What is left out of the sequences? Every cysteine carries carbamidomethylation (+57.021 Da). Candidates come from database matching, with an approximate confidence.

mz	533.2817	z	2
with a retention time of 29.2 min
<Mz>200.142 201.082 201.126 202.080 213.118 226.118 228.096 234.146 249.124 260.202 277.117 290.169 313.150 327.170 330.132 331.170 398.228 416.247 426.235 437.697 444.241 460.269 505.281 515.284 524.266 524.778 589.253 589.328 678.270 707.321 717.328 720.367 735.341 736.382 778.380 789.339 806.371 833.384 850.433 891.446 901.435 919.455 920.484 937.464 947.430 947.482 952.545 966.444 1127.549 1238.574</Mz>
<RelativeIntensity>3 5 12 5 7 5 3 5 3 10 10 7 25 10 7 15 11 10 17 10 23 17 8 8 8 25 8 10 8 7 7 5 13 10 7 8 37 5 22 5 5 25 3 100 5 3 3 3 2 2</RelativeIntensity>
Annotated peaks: y2 (260.202); y4 (460.269); y5 (589.328); y6 (736.382); y7 (850.433); y8 (937.464); b6 (735.341); b7 (806.371); b8 (919.455); b3-NH3 (313.150); b5-NH3 (589.253); b6-H2O (717.328); b7-NH3 (789.339); b8-H2O (901.435); a7 (778.380); prec-NH3²⁺ (524.778); internal FE-CO (249.124); internal FE (277.117); internal EEA (330.132)
Peptide call: KSNFEEALK 99%
Mods: none; Formula: C47H76N12O16; Theoretical neutral mass: 1064.5502 Da; Share of listed intensity explained: 61%; Observed mass: 1064.549 Da

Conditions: Derived from Oncorhynchus mykiss. Sample details: material: posterior intestinal mucosa; treatment: Yersinia ruckeri biotype 2 (A7959-11) bath exposure; time: 3 days post exposure; extract: FASP tryptic digest. Proteins were proteolysed with trypsin. MS instrument: TripleTOF 5600.